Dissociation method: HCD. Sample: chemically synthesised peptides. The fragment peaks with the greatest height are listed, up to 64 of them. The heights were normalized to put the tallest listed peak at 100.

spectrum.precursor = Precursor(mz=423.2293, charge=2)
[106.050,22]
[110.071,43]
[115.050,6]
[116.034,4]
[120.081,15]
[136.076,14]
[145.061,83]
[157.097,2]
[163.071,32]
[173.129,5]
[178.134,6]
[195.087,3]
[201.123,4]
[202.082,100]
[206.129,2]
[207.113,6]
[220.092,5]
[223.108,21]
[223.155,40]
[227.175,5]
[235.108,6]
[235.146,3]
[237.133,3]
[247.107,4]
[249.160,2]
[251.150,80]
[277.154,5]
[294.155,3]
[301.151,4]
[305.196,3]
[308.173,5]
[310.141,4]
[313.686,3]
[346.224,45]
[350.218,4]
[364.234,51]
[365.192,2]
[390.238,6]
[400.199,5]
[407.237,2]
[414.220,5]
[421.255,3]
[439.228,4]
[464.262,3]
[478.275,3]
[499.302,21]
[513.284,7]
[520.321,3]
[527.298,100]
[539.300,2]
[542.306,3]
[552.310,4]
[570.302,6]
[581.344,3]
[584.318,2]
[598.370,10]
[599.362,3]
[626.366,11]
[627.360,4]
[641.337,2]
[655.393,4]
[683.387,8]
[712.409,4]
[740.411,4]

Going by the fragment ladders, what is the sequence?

Precursor m/z 423.2293 at 2+ works out to 844.444 Da neutral mass.

Start at 19.018 (water plus a proton) and follow the y series from the C-terminus:
y1 106.050: +87.032 = S
y2 163.071: +57.021 = G
y3 220.092: +57.021 = G
MH+ exceeds the last y ion by 625.36, corresponding to a gap of unknown composition

Starting from a proton (1.007), the b series reads from the N-terminus:
b2 251.150: +250.143 = a gap that fits H + L/I (order open)
b3 364.234: +113.084 = L/I
b4 527.298: +163.064 = Y
b5 626.366: +99.068 = V
b6 683.387: +57.021 = G
b7 740.411: +57.024 = G
From: last b ion; to: whole peptide (MH+ - H2O); difference: 87.03 = S

Putting the steps together: (250.143 Da)LYVGGS. This is not a full sequence. Leu and Ile weigh the same, so both are written L.

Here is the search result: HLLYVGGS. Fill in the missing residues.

- HL: calculated 250.143, observed 250.143
Whole peptide: calculated 844.444 Da, measured 844.444.

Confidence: 0.99
Peak labels: 106.050: y1; 163.071: y2; 220.092: y3; 251.150: b2; 364.234: b3; 527.298: b4; 626.366: b5; 313.686: b5^2; 683.387: b6; 740.411: b7; 145.061: y2-H2O; 202.082: y3-H2O; 301.151: y4-H2O; 346.224: b3-H2O; 223.155: a2; 499.302: a4; 598.370: a5; 655.393: a6; 712.409: a7; 414.220: parent-H2O^2; 115.050: int. GG; 157.097: int. VG; 227.175: int. LL; 249.160: int. LY-CO; 277.154: int. LY; 390.238: int. LLY; 110.071: immonium H; 136.076: immonium Y